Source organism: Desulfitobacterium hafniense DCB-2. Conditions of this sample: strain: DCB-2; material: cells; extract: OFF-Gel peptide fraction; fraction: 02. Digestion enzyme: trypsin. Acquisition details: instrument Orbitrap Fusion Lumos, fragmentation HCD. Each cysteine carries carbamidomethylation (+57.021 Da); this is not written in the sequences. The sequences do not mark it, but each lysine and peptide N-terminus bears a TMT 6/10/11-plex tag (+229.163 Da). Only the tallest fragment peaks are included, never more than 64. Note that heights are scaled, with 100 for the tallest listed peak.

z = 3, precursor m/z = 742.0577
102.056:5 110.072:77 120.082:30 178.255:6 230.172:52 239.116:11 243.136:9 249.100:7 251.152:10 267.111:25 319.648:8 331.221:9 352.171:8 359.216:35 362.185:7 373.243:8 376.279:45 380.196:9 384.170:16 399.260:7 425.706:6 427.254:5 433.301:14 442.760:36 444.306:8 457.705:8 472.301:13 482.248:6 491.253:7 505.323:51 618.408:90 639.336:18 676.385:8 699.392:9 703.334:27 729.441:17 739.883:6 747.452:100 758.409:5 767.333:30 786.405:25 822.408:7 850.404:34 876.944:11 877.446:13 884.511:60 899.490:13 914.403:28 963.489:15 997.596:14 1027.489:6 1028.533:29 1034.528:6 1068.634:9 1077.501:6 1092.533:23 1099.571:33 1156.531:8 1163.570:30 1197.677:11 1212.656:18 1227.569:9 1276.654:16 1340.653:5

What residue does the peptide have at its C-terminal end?
Lysine (K).

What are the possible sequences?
{"M[Oxidation]NM[Oxidation]EFIEALHELEK": "99%"}

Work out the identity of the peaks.
immonium E 102.056 | immonium H 110.072 | immonium F 120.082 | cleaved tag 230.172 | internal HE-CO 239.116 | internal IE 243.136 | internal HE-H2O 249.100 | internal LH 251.152 | internal HE 267.111 | internal LHE-H2O 362.185 | y1 376.279 | internal LHE 380.196 | b2-CH4SO 427.254 | y5(2+) 442.760 | b2 491.253 | y2 505.323 | y3 618.408 | b4-CH4SO 703.334 | y4-H2O 729.441 | y4 747.452 | b4 767.333 | b5-CH4SO 850.404 | y5 884.511 | b5 914.403 | b6-CH4SO 963.489 | y6 997.596 | b6 1027.489 | y7 1068.634 | b7-CH4SO 1092.533 | b7 1156.531 | b8-CH4SO 1163.570 | y8 1197.677 | b8 1227.569 | b9-CH4SO 1276.654 | b9 1340.653